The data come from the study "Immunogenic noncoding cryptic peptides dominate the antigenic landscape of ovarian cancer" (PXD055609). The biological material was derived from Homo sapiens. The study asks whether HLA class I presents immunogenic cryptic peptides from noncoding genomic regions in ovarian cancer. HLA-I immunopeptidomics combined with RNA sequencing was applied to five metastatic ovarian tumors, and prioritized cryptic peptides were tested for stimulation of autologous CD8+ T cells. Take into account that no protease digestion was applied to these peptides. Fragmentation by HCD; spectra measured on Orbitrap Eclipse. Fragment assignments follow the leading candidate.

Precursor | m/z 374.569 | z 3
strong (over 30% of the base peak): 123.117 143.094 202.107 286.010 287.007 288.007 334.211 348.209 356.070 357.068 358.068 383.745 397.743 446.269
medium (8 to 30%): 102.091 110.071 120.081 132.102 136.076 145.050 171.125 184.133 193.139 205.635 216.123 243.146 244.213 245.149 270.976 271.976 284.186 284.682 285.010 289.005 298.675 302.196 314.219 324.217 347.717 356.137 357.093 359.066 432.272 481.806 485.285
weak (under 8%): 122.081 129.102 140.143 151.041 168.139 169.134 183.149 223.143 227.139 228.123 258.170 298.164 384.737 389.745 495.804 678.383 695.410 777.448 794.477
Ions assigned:
132.102 → y1+ +L
205.635 → b3++ +RPR
298.675 → b4++ +W
695.410 → b5+ +V
348.209 → b5++
794.477 → b6+ +V
397.743 → b6++
446.269 → b7++ +P
495.804 → b8++ +V
678.383 → b5-NH3+
777.448 → b6-NH3+
Leading candidate: RPRWVVPVL
Posterior probability: 99%
Alternatives: none found
Chemical formula: C54H88N16O10; Monoisotopic mass: 1120.6869 Da; Matched intensity: 17%; Bonds covered: 6 of 8